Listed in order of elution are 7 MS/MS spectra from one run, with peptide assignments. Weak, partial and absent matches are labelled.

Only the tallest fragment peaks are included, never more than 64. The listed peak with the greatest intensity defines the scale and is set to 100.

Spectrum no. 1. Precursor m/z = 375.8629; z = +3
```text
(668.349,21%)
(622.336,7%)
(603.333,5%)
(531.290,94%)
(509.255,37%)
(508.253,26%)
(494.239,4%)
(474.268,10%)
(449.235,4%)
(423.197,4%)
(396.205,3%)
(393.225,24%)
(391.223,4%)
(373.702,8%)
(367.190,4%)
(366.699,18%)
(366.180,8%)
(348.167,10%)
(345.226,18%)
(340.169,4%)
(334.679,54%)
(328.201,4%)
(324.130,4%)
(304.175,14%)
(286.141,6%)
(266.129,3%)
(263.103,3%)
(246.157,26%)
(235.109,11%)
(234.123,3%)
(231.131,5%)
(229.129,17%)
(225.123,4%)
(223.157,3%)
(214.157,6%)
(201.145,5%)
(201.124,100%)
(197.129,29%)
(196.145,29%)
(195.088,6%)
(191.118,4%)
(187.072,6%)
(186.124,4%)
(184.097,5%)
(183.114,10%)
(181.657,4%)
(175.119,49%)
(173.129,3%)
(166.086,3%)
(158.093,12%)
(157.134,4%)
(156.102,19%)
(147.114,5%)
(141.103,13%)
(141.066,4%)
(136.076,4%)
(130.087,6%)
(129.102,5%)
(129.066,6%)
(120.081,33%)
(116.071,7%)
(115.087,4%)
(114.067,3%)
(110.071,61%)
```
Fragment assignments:
ion	m/z
H immonium	110.071
y1-17	158.093
y1	175.119
GE internal	187.072
HG internal	195.088
a2	201.124
y2-17	229.129
y2	246.157
GEV internal	286.141
HGE internal	324.130
y3-17	328.201
y6(2+)	334.679
y3	345.226
DLH internal	366.180
y7(2+)	391.223
DLHG internal	423.197
y4	474.268
y5	531.290
y6	668.349
Proposed peptides:
1) DIDLHGEVAR with an M+1 precursor | 99%
Monoisotopic mass: 1123.5622 Da | Bond coverage: 7 of 9 | Taxon: Mycobacterium tuberculosis | Observed mass: 1124.567 Da (M+1 peak)

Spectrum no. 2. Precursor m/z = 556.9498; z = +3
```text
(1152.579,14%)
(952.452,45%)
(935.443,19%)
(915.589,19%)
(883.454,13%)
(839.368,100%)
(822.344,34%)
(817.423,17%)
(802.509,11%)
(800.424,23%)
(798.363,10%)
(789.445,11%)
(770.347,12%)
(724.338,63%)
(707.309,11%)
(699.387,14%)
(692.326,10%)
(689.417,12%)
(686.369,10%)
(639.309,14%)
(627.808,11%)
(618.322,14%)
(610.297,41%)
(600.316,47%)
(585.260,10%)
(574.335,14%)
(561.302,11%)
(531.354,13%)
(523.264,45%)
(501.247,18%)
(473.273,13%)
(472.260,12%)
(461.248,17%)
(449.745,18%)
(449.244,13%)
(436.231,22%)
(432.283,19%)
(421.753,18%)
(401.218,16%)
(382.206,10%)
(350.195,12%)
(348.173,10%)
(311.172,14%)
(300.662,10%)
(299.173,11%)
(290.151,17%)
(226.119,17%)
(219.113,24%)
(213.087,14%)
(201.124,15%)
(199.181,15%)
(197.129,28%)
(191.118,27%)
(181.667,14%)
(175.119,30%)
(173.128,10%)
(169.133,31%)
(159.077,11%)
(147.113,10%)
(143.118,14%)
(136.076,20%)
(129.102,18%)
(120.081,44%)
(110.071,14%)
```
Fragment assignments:
ion	m/z
F immonium	120.081
SA internal	159.077
VT-28 internal	173.128
y1	175.119
a2	191.118
VT internal	201.124
b2	219.113
b3	290.151
AAGV internal	299.173
y3	436.231
y4	523.264
b7-18	600.316
y5	610.297
b7	618.322
b8-18	699.387
y6-17	707.309
y6	724.338
y7-17	822.344
y7	839.368
y8	952.452
y10	1152.579
Proposed peptides:
1) FAAAGVTVIDNSSAW[Trp->Kynurenin]R | 90%
Monoisotopic mass: 1667.8267 Da | Precursor error: +0.5 ppm | Bond coverage: 11 of 15 | Taxon: Mycobacterium tuberculosis | Observed mass: 1667.828 Da

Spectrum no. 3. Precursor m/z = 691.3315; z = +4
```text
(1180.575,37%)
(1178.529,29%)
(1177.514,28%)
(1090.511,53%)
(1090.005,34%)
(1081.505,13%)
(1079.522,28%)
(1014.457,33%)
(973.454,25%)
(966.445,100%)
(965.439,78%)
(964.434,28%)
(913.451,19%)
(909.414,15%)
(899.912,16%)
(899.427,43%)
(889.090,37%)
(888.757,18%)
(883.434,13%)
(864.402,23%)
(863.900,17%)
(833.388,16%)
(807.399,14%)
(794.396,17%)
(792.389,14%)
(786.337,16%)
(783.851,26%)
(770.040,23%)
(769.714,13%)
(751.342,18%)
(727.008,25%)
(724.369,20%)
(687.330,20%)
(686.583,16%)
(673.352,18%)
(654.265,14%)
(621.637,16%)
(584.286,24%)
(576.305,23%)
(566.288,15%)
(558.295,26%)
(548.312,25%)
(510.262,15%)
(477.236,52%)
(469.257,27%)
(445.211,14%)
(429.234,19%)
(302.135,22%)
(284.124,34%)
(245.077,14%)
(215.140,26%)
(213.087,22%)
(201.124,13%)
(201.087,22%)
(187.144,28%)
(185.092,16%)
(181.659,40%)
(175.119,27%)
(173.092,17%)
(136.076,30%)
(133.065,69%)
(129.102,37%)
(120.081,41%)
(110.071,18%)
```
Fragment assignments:
ion	m/z
H immonium	110.071
F immonium	120.081
Y immonium	136.076
y1	175.119
a2	185.092
b2	213.087
y3	469.257
b5-17	566.288
y4	584.286
b16(3+)	621.637
precursor-18(4+)	686.583
b13(2+)	724.369
y18(3+)	727.008
y19(3+)	769.714
y6	786.337
y20(3+)	807.399
y14(2+)	863.900
y14(2+) M+1	864.402
y22(3+)	888.757
y22(3+) M+1	889.090
y7	899.427
y16-17(2+)	964.434
y8	1014.457
y18-17(2+)	1081.505
y18(2+)	1090.005
y18(2+) M+1	1090.511
y9	1177.514
Proposed peptides:
1) PDELKPHFANVQAHYDLSDDFFR with an M+1 precursor | 98%
Monoisotopic mass: 2760.2932 Da | Bond coverage: 14 of 22 | Taxon: Mycobacterium tuberculosis | Observed mass: 2761.297 Da (M+1 peak)

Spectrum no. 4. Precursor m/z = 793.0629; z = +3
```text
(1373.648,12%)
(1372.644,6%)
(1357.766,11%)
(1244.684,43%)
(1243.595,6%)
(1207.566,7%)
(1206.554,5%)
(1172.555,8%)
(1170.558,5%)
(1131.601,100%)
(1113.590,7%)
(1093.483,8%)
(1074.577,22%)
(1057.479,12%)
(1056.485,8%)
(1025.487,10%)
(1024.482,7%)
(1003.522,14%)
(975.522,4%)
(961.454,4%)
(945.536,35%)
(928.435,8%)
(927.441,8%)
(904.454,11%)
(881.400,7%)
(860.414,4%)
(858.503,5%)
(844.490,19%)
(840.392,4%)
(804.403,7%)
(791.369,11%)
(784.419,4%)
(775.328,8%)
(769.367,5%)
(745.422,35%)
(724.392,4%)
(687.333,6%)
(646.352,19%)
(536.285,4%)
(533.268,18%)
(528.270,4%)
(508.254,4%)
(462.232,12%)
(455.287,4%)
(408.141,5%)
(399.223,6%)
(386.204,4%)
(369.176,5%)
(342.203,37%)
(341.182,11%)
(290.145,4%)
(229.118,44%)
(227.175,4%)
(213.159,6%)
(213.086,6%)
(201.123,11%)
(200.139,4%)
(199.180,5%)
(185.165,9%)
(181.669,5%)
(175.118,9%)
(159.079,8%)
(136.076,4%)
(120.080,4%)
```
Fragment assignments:
ion	m/z
Y immonium	136.076
y1	175.118
y2	290.145
y12(2+)	687.333
b7	791.369
y7	860.414
b8	904.454
y8	961.454
a9	975.522
b9	1003.522
b11-17	1170.558
y10-17	1172.555
y12	1373.648
Proposed peptides:
1) RYLDAGDLVPSDLTNELVDDR with an M+1 precursor | 75%
Observed mass: 2376.167 Da (M+1 peak)

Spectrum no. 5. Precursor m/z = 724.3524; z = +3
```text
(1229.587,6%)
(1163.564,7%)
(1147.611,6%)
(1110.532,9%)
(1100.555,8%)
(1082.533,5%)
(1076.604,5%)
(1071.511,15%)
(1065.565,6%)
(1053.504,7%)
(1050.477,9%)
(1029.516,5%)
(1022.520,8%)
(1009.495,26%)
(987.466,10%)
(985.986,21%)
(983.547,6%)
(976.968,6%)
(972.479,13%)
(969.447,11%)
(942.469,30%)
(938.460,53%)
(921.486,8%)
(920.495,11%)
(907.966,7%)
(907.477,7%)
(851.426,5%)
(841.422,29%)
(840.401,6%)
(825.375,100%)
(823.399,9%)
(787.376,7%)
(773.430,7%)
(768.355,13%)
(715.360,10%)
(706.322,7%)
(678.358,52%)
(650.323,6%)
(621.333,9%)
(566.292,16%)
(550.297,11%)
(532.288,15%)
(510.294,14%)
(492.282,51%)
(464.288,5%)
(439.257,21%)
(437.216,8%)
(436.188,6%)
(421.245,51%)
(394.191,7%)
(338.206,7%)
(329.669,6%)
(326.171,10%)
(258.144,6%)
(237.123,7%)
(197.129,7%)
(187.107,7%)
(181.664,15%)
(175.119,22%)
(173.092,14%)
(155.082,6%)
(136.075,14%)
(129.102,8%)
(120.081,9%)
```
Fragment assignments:
ion	m/z
F immonium	120.081
Y immonium	136.075
a2	173.092
y1	175.119
y3	437.216
y4-18	532.288
y4	550.297
y5	621.333
b6-18	650.323
y6	678.358
PDRVW[Trp->Kynurenin]E internal	787.376
y7-18	823.399
b7-18	840.401
y7	841.422
y8	942.469
b8-18	969.447
y16-18(2+)	976.968
y16(2+)	985.986
b8	987.466
y9-18	1053.504
y9	1071.511
b9-18	1082.533
b9	1100.555
b10	1229.587
Proposed peptides:
1) EAPDRVW[Trp->Kynurenin]ELETYGALFDR | 90%
Monoisotopic mass: 2170.0331 Da | Precursor error: +1.0 ppm | Bond coverage: 10 of 17 | Taxon: Mycobacterium tuberculosis | Observed mass: 2170.035 Da

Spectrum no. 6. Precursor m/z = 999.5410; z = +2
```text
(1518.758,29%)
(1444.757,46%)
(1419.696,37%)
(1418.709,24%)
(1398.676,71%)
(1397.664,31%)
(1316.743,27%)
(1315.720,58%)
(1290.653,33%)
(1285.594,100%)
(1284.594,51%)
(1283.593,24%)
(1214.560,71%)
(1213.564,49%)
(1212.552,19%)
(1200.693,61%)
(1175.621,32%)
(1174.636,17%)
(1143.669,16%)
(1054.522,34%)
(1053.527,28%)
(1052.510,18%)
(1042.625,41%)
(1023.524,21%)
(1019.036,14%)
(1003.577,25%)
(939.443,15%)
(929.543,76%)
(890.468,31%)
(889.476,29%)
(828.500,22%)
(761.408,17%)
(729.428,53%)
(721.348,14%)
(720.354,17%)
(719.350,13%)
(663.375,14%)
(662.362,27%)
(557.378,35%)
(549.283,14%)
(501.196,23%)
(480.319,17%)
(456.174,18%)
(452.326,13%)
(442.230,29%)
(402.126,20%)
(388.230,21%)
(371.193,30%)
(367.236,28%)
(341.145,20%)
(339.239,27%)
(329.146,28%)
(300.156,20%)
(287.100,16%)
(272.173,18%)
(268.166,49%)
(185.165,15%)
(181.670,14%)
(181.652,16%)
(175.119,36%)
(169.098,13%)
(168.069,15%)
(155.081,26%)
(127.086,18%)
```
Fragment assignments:
ion	m/z
a2	127.086
b2	155.081
y1	175.119
b3	268.166
y2	272.173
a4	339.239
b4	367.236
a5	452.326
b5	480.319
y4	549.283
y5	662.362
y7	890.468
y8	1003.577
y10	1175.621
y11	1290.653
y12	1419.696
y13	1518.758
Proposed peptides:
1) GPLVLVEDGDIQ[Deamidated]VLYNPR | 60%
2) GPLVLVEDGDIQVLYNPR with an M+1 precursor | 30%
A deamidated peptide is hard to tell from a heavier isotope of the unmodified one.
Taxon: Mycobacterium tuberculosis | Observed mass: 1997.067 Da

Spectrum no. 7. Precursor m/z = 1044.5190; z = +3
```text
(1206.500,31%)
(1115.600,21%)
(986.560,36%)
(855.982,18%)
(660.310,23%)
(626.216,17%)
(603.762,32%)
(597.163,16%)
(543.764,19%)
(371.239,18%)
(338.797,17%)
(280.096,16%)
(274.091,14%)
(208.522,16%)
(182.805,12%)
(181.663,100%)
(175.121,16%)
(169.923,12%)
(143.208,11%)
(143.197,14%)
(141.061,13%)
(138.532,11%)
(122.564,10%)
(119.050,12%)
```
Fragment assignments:
ion	m/z
y1	175.121
y10	986.560
y11	1115.600
b12	1206.500
Proposed peptides:
1) APAGC[Carbamidomethyl]TDGEYLALATADGPALEAVAALADSLR with an M+1 precursor | 60%
Observed mass: 3130.535 Da (M+1 peak)

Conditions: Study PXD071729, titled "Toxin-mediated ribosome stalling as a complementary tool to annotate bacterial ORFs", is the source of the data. Species of origin: Mycobacterium tuberculosis H37Rv. The enzyme used for digestion was trypsin. These spectra were measured on Orbitrap Eclipse.